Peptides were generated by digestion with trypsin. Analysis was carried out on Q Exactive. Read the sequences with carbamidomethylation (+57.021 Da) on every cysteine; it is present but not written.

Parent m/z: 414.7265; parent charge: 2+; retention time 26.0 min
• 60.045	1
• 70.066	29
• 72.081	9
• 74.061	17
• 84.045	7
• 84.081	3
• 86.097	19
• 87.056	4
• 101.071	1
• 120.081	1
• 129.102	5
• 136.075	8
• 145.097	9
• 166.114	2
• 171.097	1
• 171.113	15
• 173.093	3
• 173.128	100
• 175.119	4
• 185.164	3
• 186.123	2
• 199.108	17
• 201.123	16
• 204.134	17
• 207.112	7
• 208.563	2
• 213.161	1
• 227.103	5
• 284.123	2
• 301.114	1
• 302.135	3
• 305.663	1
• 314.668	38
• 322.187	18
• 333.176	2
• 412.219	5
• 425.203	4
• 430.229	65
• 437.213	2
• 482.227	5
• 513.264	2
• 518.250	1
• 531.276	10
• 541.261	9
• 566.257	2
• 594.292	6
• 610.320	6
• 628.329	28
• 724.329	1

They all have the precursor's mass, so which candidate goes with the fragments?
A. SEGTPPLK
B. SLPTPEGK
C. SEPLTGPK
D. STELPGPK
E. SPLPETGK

(B)

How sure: confident, 99%
Marked peaks: y2 (204.134), y3 (333.176), y4 (430.229), y5 (531.276), y6 (628.329), y6(2+) (314.668), b2 (201.123), y1-18 (129.102), y2-18 (186.123), y4-18 (412.219), y5-18 (513.264), y6-18 (610.320), y6-18(2+) (305.663), a1 (60.045), a2 (173.128), int PT-28 (171.113), int PT (199.108), int PE (227.103), int PEG (284.123), int PTPE (425.203), int PTPEG (482.227), P immonium (70.066), T immonium (74.061), E-18 immonium (84.045), K-17 immonium (84.081), L/I immonium (86.097)